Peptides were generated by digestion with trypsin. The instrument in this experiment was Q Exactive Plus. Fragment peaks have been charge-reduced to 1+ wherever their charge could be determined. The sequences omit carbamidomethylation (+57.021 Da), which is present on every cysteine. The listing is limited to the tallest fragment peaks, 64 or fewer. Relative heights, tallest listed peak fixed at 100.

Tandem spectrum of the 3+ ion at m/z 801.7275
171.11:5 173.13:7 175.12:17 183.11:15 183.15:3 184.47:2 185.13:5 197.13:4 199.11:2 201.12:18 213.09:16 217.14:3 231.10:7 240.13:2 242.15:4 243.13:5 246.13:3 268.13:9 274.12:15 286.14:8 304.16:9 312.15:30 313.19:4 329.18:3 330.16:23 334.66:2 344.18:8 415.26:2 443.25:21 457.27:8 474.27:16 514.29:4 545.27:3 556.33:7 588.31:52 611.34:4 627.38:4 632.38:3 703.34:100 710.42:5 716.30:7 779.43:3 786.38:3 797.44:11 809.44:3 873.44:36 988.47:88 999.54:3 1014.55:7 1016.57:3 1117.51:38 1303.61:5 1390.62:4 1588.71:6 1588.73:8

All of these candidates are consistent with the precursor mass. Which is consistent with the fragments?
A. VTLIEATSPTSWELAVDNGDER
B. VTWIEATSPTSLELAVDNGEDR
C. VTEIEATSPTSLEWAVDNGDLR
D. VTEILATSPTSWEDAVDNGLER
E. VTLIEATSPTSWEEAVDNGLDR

Answer: D
Tally of matched b and y ions: 10 for A, 4 for B, 4 for C, 15 for D and 9 for E.

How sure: secure
Assigned peaks: 703.34 [y6]; 988.47 [y9]; 588.31 [y5]; 1117.51 [y10]; 873.44 [y8]; 312.15 [b3-H2O]; 330.16 [b3]; 443.25 [b4]; 201.12 [b2]; 175.12 [y1]; 474.27 [y4]; 213.09 [TE-H2O internal]; 274.12 [SW internal]; 183.11 [b2-H2O]; 797.44 [b8-H2O]; 304.16 [y2]; 1588.73 [y14]; 344.18 [TEI internal]; 457.27 [TEIL internal]; 286.14 [y5-NH3++]; 231.10 [TE internal]; 556.33 [b5]; 173.13 [a2]; 710.42 [b7-H2O]; 243.13 [EI internal]; 171.11 [AV internal]; 185.13 [LA internal]; 627.38 [b6]; 1390.62 [y12]; 246.13 [SW-CO internal]; 199.11 [PT internal]